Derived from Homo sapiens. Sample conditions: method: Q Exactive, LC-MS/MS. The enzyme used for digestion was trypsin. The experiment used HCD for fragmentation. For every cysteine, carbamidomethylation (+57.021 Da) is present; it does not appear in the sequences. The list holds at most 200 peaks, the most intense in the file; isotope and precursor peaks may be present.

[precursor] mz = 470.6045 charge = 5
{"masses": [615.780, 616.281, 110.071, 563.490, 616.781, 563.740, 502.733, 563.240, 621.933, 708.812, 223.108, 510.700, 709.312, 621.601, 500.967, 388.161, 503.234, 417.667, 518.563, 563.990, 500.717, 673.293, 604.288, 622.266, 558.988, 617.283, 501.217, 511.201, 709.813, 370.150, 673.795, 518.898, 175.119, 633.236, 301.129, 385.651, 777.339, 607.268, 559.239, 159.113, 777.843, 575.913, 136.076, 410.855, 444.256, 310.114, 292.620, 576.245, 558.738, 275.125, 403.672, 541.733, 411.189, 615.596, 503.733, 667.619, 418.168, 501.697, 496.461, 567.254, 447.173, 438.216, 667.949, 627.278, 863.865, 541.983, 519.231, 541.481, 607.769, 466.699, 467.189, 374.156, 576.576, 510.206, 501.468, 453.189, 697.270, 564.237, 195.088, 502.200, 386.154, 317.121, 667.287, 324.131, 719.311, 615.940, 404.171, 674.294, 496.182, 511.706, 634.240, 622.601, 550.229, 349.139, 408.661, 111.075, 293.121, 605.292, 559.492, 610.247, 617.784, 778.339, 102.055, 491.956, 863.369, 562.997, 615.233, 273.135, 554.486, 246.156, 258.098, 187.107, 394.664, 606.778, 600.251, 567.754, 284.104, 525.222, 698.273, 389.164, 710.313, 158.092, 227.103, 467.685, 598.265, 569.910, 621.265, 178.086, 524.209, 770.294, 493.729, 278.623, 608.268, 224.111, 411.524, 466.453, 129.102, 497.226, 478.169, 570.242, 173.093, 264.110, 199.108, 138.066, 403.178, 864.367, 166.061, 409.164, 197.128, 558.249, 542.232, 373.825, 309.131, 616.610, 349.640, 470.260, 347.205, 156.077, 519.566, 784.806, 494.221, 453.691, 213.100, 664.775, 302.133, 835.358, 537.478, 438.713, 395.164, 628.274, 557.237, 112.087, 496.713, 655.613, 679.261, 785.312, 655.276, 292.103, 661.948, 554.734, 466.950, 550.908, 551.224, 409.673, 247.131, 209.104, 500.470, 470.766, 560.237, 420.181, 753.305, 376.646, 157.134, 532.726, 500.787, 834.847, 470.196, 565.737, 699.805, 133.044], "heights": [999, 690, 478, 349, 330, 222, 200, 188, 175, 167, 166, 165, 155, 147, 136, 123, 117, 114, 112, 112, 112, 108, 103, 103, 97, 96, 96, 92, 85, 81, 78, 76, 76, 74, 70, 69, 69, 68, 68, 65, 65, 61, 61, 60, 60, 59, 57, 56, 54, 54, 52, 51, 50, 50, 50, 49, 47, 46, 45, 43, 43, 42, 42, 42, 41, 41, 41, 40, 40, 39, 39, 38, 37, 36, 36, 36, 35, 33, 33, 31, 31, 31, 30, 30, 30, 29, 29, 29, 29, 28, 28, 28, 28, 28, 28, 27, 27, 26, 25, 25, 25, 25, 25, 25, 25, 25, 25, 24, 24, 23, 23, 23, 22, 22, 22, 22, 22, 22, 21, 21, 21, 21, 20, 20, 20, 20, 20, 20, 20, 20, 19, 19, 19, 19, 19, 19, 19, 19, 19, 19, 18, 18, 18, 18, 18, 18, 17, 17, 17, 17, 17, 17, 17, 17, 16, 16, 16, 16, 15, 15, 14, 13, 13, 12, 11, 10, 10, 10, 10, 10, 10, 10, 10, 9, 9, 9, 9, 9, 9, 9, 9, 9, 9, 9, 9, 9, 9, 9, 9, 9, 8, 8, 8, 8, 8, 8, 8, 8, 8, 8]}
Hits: {"VSYHHGN[Deamidated]HADPEERDCPTAR": "85%", "anything else": "15%"}
Mods: deamidation on N7 | Molecular formula: C96H141N33O35S | Monoisotopic mass: 2347.9989 Da | Precursor error: -5.4 ppm | Explained intensity: 60% | Cleavages seen: 17 of 19 | Species: Homo sapiens | Precursor neutral mass: 2347.986 Da | Stretches of unproven order: V1-S2, A9-D10
Ions assigned: y10++ (615.78) | y10++ M+1 (616.28) | Imm-H (110.07) | y10++ M+2 (616.78) | y8++ (502.73) | y16+++ M+1 (621.93) | y12++ (708.81) | y12++ M+1 (709.31) | y16+++ (621.60) | int(SYH) (388.16) | y8++ M+1 (503.23) | y13+++ (518.56) | y5 (604.29) | y16+++ M+2 (622.27) | y10++ M+3 (617.28) | y12++ M+2 (709.81) | int(SYH-H2O) (370.15) | y13+++ M+1 (518.90) | y1 (175.12) | int(YH) (301.13) | y13++ (777.34) | y10-NH3++ (607.27) | y9-NH3++ M+1 (559.24) | a2 (159.11) | y13++ M+1 (777.84) | y15+++ (575.91) | Imm-Y (136.08) | y10+++ (410.86) | y4 (444.26) | int(HGN[Deamidated]) (310.11) | y15+++ M+1 (576.25) | y9-NH3++ (558.74) | int(HH) (275.13) | y10+++ M+1 (411.19) | y8++ M+2 (503.73) | y17+++ M+1 (667.62) | y9++ (567.25) | int(HHGN[Deamidated]) (447.17) | y7++ (438.22) | y17+++ M+2 (667.95) | int(PEERD) (627.28) | y15++ M+1 (863.87) | y13+++ M+2 (519.23) | y10-NH3++ M+1 (607.77) | y15+++ M+2 (576.58) | int(HG) (195.09) | y17+++ (667.29) | int(N[Deamidated]HA) (324.13) | y6 (719.31) | y16+++ M+3 (622.60) | Imm-H M+1 (111.08) | y5 M+1 (605.29) | y13++ M+2 (778.34) | Imm-E (102.06) | y15++ (863.37) | int(YH-CO) (273.14) | y2 (246.16) | b2 (187.11) | y10-H2O++ (606.78) | b11-NH3++ (600.25) | y9++ M+1 (567.75) | int(SYHH) (525.22) | int(SYH) M+1 (389.16) | y12++ M+3 (710.31) | y1-NH3 (158.09) | int(PE) (227.10) | y8-H2O++ (493.73) | y10-NH3++ M+2 (608.27) | y10+++ M+2 (411.52) | int(TA) (173.09) | int(PT) (199.11) | y15++ M+2 (864.37) | y9-H2O++ (558.25) | b10+++ (373.83) | y3 (347.21) | y13+++ M+3 (519.57) | y8-NH3++ (494.22) | b12-NH3++ (664.78) | int(YH) M+1 (302.13) | Imm-R-NH3 (112.09) | b10-H2O++ (551.22) | int(HH-CO) (247.13) | int(HA) (209.10) | y14++ (834.85) | y12-H2O++ (699.81) | Imm-C(cam) (133.04)